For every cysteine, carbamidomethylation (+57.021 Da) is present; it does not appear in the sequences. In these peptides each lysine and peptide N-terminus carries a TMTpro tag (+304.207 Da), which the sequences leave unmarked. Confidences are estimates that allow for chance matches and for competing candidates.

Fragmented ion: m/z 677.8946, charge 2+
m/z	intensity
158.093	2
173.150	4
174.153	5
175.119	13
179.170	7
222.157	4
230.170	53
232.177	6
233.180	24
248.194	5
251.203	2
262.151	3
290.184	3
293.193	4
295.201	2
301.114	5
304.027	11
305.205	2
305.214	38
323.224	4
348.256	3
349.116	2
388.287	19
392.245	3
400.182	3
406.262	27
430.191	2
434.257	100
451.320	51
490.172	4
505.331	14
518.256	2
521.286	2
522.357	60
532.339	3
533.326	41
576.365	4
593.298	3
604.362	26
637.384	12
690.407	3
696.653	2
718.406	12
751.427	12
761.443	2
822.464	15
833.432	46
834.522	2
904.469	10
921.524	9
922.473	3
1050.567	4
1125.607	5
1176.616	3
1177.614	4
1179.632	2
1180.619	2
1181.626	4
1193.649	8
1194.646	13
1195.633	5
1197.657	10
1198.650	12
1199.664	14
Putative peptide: EVANDAK
Confidence in the match: very high, 99%
Other possibilities: n/a
Mods: only the fixed ones
Molecular formula: C46[13C]14H101N11[15N]4O19
Calculated monoisotopic mass: 1353.7749 Da
Backbone bonds with an ion: 6 of 6
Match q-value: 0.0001
From protein: Polymeric immunoglobulin receptor (Pigr, P15083)
Residues: 262-268
Protein's organism: Rattus norvegicus
Order taken from the database: none
Fragment assignments:
- y1, 451.320
- y2, 522.357
- y3, 637.384
- y4, 751.427
- y5, 822.464
- y6, 921.524
- b1, 434.257
- b2, 533.326
- b3, 604.362
- b4, 718.406
- b5, 833.432
- b6, 904.469
- a1, 406.262
- a2, 505.331
- a3, 576.365
- a4, 690.407
- int(AND), 301.114
- int(VAND), 400.182
- intact tag, 305.214

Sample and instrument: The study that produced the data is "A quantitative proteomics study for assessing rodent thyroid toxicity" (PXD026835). Sample origin: Rattus norvegicus. The sample: strain: Wistar (RjHan:WI), male; material: liver; fraction: 2. Digestion enzyme: trypsin. Spectra from Q Exactive HF, fragmentation method HCD.